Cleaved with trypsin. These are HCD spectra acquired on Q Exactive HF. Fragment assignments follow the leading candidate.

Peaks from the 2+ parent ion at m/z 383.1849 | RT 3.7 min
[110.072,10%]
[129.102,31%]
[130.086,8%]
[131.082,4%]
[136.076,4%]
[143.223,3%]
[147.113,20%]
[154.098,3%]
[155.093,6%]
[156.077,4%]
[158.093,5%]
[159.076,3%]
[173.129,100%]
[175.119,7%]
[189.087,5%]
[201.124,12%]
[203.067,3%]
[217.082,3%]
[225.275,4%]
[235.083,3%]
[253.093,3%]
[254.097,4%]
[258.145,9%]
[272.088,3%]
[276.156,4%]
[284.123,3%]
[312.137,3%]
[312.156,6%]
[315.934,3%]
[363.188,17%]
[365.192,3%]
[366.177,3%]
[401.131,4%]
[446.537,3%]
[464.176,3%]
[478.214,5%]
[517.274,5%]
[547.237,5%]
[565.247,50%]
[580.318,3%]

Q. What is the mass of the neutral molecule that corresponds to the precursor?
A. 764.355 Da, obtained as 2 × (m/z − 1.00728).

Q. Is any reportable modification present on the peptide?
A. Modifications to report: none.

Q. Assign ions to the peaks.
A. y1 +K = 147.113; y2 +E = 276.156; y3 +S = 363.188; y4 +D = 478.214; y5 +S = 565.247; b2 +SL = 201.124; y1-H2O = 129.102; y1-NH3 = 130.086; y2-H2O = 258.145; y5-H2O = 547.237; a2 = 173.129; int SE-CO = 189.087; int SD = 203.067; int SE = 217.082

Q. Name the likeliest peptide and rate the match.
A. SLSDSEK
ID confidence: secure, 99%